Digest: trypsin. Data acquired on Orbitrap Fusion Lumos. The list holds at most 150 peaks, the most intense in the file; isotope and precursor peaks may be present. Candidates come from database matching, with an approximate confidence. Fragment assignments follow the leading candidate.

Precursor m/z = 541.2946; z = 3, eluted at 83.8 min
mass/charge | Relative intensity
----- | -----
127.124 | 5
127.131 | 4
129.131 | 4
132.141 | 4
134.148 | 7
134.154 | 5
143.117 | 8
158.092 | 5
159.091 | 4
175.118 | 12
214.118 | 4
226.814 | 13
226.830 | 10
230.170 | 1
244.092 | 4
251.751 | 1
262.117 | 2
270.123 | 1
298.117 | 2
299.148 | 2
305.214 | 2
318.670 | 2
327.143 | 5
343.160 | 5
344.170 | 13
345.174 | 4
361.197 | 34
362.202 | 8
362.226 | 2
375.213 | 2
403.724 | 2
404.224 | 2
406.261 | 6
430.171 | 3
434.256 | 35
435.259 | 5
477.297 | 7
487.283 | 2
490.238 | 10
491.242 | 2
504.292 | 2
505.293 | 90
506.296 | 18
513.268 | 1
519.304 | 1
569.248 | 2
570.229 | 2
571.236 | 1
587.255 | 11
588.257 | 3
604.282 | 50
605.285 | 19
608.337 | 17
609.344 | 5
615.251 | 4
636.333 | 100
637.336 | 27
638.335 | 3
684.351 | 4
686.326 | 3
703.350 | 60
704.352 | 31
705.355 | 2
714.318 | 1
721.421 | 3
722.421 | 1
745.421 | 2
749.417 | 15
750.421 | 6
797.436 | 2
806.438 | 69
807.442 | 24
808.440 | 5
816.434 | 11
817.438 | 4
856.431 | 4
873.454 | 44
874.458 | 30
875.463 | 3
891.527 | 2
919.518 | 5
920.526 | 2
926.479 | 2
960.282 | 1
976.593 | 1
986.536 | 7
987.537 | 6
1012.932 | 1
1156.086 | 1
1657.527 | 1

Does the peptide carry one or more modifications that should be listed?
Yes, report a TMTpro tag on the N-terminus.

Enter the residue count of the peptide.
11 amino acid residues.

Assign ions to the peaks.
y1: 175.118
y2: 361.197
y3: 490.238
y4: 604.282
y5: 703.350
y6: 816.434
y7: 873.454
y8: 986.536
b1: 434.256
b2: 505.293
b3: 636.333
b4: 749.417
b5: 806.438
b6: 919.518
y1-NH3: 158.092
y2-NH3: 344.170
y4-NH3: 587.255
y5-NH3: 686.326
y7-NH3: 856.431
b2-H2O: 487.283
a1: 406.261
a2: 477.297
a3: 608.337
a4: 721.421
a6: 891.527
VN internal: 214.118
NE internal: 244.092
VNE internal: 343.160
NEW internal: 430.171
Imm-W: 159.091
whole tag: 305.214
reporter ion: 127.124
reporter ion: 127.131
reporter ion: 129.131
reporter ion: 132.141
reporter ion: 134.148
reporter ion: 134.154
y2-NH3 13C: 345.174
y2 13C: 362.202
b1 13C: 435.259
y3 13C: 491.242
b2 13C: 506.296
y4-NH3 13C: 588.257
y4 13C: 605.285
a3 13C: 609.344
b3 13C: 637.336
b3 13C2: 638.335
y5 13C: 704.352
y5 13C2: 705.355
a4 13C: 722.421
b4 13C: 750.421
b5 13C: 807.442
b5 13C2: 808.440
y6 13C: 817.438
y7 13C: 874.458
y7 13C2: 875.463
b6 13C: 920.526
y8 13C: 987.537

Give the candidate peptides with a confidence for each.
[TMTpro]-EAMLGIVNEWR
Certainty: 99%

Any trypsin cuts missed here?
No site was missed.

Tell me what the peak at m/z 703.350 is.
Peak m/z 703.350 -> y5: the last 5 residues (VNEWR), charge 1+.

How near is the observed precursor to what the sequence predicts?
Theoretical m/z = 541.2946, thus error = +0.1 ppm.

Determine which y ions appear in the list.
y1, y2, y3, y4, y5, y6, y7 and y8.